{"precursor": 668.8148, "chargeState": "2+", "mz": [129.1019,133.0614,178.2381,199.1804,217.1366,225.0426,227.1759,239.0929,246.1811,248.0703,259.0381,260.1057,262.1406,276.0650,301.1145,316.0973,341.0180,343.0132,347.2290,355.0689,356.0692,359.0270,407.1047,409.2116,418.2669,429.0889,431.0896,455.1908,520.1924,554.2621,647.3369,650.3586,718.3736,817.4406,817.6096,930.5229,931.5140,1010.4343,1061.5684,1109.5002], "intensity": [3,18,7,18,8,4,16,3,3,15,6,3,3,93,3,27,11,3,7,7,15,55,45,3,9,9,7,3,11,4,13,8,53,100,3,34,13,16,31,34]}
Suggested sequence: DC(cam)MIVANDATVK 0.99
PTMs: carbamidomethylation on C2
Formula: C54H93N15O20S2
Calculated monoisotopic mass: 1335.6163 Da
Share of listed intensity explained: 58%
Cleavages seen: 8 of 11
Observed mass: 1335.615 Da
Peaks accounted for:
817.4406	y8
276.0650	b2
718.3736	y7
407.1047	b3
930.5229	y9
1061.5684	y10
248.0703	a2
647.3369	y6
520.1924	b4
418.2669	y4
347.2290	y3
129.1019	y1-H2O
246.1811	y2
301.1145	int. AND

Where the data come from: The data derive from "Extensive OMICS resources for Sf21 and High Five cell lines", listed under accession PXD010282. Species listed for the study: Spodoptera frugiperda and Trichoplusia ni. The sample: strain: High Five; material: cells; extract: tryptic peptides, high pH reversed-phase prefractionated; method: MaxQuant Andromeda peak list, HCD FTMS. Protease: trypsin. Fragment m/z values are singly charged equivalents where a charge could be assigned, and as recorded otherwise.